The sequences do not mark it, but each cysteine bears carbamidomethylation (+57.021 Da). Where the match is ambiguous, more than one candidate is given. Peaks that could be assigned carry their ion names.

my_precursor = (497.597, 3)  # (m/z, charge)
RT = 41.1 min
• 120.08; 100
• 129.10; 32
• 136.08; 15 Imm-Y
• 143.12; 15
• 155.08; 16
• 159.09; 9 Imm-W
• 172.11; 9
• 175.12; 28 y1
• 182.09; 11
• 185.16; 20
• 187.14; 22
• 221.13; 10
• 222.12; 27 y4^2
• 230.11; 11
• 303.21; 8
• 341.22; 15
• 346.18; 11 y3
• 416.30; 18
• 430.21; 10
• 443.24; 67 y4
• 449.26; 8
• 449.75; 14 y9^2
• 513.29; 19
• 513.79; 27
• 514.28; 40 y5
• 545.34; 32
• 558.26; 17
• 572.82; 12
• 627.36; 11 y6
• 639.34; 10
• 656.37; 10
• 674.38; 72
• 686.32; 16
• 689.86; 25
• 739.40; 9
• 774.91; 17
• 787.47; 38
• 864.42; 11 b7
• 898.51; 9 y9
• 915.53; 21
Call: WYKDGTLLAPGNR [high]
Molecular formula: C68H103N19O19
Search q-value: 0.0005
Protein: Obscurin (Obscn, A2AAJ9)
Location: 7090-7102
Observed mass: 1489.769 Da

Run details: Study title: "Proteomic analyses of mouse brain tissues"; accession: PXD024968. The sample comes from Mus musculus. Peptides were produced with trypsin as the protease. MS2 spectra: HCD, acquired on Q Exactive HF.